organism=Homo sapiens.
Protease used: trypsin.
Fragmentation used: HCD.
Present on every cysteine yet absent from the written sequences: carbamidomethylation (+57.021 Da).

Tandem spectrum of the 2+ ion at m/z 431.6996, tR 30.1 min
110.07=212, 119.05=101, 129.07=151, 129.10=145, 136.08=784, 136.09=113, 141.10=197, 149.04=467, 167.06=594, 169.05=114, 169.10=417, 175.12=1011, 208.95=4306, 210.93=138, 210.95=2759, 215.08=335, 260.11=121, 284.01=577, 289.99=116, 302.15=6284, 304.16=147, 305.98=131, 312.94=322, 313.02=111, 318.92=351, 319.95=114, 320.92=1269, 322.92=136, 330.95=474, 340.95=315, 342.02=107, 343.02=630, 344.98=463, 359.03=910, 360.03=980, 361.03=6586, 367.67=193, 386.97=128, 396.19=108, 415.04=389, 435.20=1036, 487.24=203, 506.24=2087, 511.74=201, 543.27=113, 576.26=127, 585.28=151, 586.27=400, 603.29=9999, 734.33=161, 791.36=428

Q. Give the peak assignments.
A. 129.07 (b2); 141.10 (PA-28 internal); 169.10 (PA internal); 175.12 (y1); 260.11 (b3); 302.15 (y5^2); 304.16 (y2); 367.67 (y6^2); 435.20 (y3); 506.24 (y4); 585.28 (y5-18); 586.27 (y5-17); 603.29 (y5); 734.33 (y6); 791.36 (y7)

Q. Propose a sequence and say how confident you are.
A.
* AGMPAMER, 99%

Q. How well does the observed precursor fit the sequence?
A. The deviation from the calculated m/z of 431.6991 is +1.1 ppm.

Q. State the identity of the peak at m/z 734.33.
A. You are looking at y6 at m/z 734.33, which corresponds to the last 6 residues (MPAMER), charge 1+.

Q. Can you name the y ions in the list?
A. y1, y2, y3, y4, y5, y6 and y7.

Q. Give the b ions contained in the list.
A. b2 and b3.